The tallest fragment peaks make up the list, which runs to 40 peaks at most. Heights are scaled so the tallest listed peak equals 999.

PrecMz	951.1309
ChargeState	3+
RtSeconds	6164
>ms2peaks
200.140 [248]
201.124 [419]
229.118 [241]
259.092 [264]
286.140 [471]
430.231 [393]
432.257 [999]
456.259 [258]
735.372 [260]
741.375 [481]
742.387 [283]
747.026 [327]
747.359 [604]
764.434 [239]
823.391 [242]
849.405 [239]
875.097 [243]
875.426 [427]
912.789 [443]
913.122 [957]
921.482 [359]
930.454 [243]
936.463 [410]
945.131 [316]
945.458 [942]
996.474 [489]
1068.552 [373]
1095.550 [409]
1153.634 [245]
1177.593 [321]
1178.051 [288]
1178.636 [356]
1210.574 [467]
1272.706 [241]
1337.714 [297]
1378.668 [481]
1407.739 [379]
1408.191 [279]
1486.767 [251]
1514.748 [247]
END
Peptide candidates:
1. DLGVLDVIFHPTQPWVFSSGADGTVR + a calcium ion in place of two protons (+37.947 Da) (site open) | 0.40
Precursor neutral mass: 2850.371 Da
What each peak is:
432.257 → y_4
849.405 → y_9
996.474 → y_10
1095.550 → y_11
1378.668 → y_13
875.097 → y_24^3
912.789 → y_25^3
229.118 → b_2
286.140 → b_3
1210.574 → b_22^2
201.124 → a_2
945.131 → prec-18^3
945.458 → prec-17^3
875.426 → y_24^3 M+1
913.122 → y_25^3 M+1

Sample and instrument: Sample organism: Homo sapiens. Conditions of this sample: material: anti-Flag immunoprecipitate from whole-cell lysate; extract: Flag affinity pull-down, SDS-PAGE gel bands. For digestion, trypsin was used. Spectra were recorded on Q Exactive HF using HCD fragmentation.